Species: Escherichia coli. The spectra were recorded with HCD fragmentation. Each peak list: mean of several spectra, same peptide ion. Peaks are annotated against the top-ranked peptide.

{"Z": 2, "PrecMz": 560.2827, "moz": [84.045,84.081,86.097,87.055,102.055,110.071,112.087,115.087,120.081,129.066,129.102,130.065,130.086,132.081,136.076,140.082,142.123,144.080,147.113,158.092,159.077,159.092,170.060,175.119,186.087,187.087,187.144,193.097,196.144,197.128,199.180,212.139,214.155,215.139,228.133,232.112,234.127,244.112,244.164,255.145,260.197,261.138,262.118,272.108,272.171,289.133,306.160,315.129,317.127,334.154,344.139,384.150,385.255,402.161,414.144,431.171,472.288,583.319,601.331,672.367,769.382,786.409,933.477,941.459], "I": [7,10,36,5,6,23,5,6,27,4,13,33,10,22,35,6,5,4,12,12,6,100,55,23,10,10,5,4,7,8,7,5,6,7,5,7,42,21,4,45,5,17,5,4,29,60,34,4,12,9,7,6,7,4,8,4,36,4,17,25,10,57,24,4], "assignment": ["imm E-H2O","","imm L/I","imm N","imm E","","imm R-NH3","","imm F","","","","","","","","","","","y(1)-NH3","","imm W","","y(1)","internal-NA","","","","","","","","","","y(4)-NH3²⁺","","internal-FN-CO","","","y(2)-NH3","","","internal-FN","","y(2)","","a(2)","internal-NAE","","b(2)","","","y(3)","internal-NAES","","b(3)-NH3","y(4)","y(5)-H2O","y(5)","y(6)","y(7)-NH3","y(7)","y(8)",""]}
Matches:
1) WFNAESLPR - 0.99
Modifications: none
Molecular formula: C52H74N14O14
Calculated monoisotopic mass: 1118.5509 Da
Residues the ladder does not order: none